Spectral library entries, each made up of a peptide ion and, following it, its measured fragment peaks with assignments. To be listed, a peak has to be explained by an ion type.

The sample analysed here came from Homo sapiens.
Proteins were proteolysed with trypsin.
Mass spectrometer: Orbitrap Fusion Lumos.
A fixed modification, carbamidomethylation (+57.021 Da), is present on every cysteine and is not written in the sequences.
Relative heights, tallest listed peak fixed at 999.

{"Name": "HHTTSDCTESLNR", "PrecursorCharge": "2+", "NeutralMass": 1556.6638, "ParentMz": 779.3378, "moz": [175.119,239.113,247.130,275.125,489.276,679.283,701.806,710.809,770.336,879.395,994.417,1081.460,1182.504,1265.542,1283.551,1420.624], "height": [70,170,168,873,72,64,311,240,318,275,57,151,422,232,999,132], "annotation": ["y1","int HT","a2","b2","y4","b6","y12-H2O++","y12++","p-H2O++","y7","y8","y9","y10","y11-H2O","y11","y12"]}
Confidence: almost certain, 99%

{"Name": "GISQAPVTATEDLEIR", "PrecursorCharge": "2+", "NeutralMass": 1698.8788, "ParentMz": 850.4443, "moz": [143.117,169.133,171.112,173.128,175.118,197.128,198.086,200.102,201.123,215.137,216.097,240.133,243.133,258.144,269.125,280.164,287.134,288.202,298.175,329.181,368.192,369.211,386.204,417.246,429.245,439.229,440.215,457.239,530.329,613.323,622.325,645.355,774.401,875.447,946.483,1047.530,1146.591,1225.639,1243.651,1314.687], "height": [118,80,52,41,82,45,20,18,28,14,171,20,14,33,19,18,56,85,29,30,33,18,15,17,48,35,70,61,104,20,36,47,35,111,124,225,41,31,999,155], "annotation": ["a2","int PV-CO","b2","int IS-CO","y1","int PV","int SQ-H2O","int QA","int IS","int LE-CO","int SQ","b3-H2O","int LE","b3","int SQA-H2O","int PVT-H2O","int SQA","y2","int PVT","int ISQ","b4-H2O","int APVT","b4","y3","a5","b5-H2O","b5-NH3","b5","y4","y11-H2O++","y11++","y5","y6","y7","y8","y9","y10","y11-H2O","y11","y12"]}
Confidence: almost certain, 99%

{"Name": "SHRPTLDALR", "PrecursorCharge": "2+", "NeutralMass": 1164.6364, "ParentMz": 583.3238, "moz": [110.071,175.118,225.098,294.181,359.240,364.173,381.200,439.728,574.325,574.814,767.430,785.452,807.413,878.447,924.526,963.534,991.526], "height": [118,666,423,937,999,129,366,145,406,562,82,994,995,204,194,208,262], "annotation": ["immonium H","y1","b2","y5++","y3","b3-NH3","b3","b8++","p-H2O++","p-NH3++","y7-H2O","y7","b7","b8","y8-NH3","a9","b9"]}
Confidence: almost certain, 99%